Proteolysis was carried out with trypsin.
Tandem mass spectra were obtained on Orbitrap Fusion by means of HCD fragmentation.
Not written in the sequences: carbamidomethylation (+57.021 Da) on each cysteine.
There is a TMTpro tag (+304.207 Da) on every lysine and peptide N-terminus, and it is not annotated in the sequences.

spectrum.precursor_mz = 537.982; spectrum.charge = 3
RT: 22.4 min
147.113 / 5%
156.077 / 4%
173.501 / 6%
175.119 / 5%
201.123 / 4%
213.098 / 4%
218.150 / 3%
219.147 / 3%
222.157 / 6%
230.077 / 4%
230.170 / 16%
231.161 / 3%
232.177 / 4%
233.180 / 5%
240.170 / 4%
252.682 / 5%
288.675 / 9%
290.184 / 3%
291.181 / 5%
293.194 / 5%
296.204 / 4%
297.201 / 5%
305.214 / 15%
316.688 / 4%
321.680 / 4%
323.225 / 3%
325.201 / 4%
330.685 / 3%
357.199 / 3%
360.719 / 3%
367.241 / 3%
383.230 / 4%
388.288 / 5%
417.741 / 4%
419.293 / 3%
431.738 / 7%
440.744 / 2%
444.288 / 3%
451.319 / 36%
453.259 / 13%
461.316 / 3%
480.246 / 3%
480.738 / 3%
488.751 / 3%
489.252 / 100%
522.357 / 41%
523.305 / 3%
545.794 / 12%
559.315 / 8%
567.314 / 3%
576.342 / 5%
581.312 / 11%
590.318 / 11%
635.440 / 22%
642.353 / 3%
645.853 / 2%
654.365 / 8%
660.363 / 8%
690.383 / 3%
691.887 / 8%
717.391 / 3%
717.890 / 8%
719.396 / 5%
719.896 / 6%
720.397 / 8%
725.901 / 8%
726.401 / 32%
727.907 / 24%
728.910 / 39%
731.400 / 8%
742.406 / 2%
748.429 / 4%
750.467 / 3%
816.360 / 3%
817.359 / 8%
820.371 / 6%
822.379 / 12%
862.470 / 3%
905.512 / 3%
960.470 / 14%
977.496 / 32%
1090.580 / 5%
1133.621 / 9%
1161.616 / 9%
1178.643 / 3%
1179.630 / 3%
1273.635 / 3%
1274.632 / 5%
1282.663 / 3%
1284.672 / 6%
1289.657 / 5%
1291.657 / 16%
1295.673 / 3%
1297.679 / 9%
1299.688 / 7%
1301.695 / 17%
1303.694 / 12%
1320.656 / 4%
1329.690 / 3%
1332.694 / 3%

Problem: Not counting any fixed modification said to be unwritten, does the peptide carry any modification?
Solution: Negative.

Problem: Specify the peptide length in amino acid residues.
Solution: It contains 9 residues.

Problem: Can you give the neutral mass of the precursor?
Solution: It comes to 1610.924 Da, via (m/z − 1.00728) × 3.

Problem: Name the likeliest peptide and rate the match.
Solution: RDTANDLAK - high

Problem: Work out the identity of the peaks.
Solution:
  230.077 internal ND
  231.161 b1++
  288.675 b2++
  305.214 tag ion
  330.685 b3-NH3++
  431.738 b5++
  451.319 y1
  461.316 b1
  480.246 b6-H2O++
  480.738 b6-NH3++
  489.252 b6++
  522.357 y2
  545.794 b7++
  559.315 b2-NH3
  567.314 y8-H2O++
  576.342 b2
  581.312 b8++
  635.440 y3
  660.363 b3-NH3
  731.400 b4-NH3
  748.429 b4
  750.467 y4
  862.470 b5
  960.470 b6-NH3
  977.496 b6
  1090.580 b7
  1133.621 y8-H2O
  1161.616 b8

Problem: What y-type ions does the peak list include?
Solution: y1, y2, y3 and y4.

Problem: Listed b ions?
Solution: b1, b2, b4, b5, b6, b7 and b8.